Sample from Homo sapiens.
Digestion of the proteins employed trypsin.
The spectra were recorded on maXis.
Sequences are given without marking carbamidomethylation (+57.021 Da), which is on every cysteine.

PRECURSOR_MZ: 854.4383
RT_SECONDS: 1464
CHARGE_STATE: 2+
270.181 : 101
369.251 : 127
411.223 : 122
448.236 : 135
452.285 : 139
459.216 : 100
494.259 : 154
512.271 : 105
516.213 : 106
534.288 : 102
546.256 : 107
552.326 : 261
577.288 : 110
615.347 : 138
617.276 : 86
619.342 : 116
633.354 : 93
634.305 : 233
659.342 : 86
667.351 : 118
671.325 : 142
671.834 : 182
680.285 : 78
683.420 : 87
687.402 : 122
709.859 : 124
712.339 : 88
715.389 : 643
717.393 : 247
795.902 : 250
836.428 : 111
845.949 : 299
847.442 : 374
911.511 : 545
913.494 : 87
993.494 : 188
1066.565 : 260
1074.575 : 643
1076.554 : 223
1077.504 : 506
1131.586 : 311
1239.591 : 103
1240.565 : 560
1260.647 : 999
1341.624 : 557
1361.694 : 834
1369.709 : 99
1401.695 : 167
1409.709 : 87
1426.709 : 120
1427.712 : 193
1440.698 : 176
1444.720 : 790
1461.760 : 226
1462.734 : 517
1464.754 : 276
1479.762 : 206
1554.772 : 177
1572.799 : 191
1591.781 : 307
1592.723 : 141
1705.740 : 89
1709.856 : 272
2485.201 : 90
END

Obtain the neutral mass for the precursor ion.
Neutral mass = 2 × (m/z − 1.00728) = 1706.862 Da.

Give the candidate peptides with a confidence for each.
{"RPALNYPVYGETTQV": "99%"}

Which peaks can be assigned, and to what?
1260.647: b11
1361.694: b12
1444.720: b13-H2O
1074.575: b9
715.389: b6
911.511: b8
1462.734: b13
1131.586: b10
552.326: b5
795.902: b14^2
634.305: y6
1572.799: b14-H2O
993.494: y9
448.236: y4
577.288: y5
546.256: int(PVYGE)
617.276: y6-NH3

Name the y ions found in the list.
y4, y5, y6 and y9.

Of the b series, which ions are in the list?
b5, b6, b8, b9, b10, b11, b12, b13 and b14.

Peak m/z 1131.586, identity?
Assignment for m/z 1131.586: b10, i.e. the first 10 residues (RPALNYPVYG), charge 1+.